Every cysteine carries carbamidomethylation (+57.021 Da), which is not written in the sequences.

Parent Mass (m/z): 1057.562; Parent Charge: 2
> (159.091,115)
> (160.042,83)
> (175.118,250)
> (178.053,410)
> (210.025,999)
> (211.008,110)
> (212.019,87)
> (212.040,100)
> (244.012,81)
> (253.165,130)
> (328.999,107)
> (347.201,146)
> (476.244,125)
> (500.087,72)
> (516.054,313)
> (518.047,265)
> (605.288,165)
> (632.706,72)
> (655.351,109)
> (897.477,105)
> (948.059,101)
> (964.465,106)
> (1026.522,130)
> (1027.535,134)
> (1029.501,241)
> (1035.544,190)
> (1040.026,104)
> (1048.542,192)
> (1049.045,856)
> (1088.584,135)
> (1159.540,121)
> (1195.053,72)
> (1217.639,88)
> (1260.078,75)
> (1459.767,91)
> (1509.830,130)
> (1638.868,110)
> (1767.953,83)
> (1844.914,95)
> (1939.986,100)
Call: IRQQEIEEKLIEEETAR
Conf.: 99%
Modified residues: none
Formula: C89H152N26O33
Calculated monoisotopic mass: 2113.1015 Da
Matched intensity: 42%
Bonds covered: 8 of 16
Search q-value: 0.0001
Observed mass: 2113.109 Da
Residues whose order the peaks leave open: I1-R2, Q3-E5, I6-E7, K9-E12, T15-A16
Fragment matches: 175.118 (y1+), 253.165 (b2-NH3+), 347.201 (y3+), 476.244 (y4+), 605.288 (y5+), 655.351 (b5+), 897.477 (b7+), 1026.522 (b8+), 1048.542 (precursor-H2O++), 1049.045 (precursor-NH3++), 1088.584 (y9+), 1217.639 (y10+), 1459.767 (y12+), 1509.830 (b12+), 1638.868 (b13+), 1844.914 (y15+), 1939.986 (b16+)

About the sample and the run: Species in the dataset: Homo sapiens and Mus musculus. The protease used was trypsin. Which instrument? Q Exactive.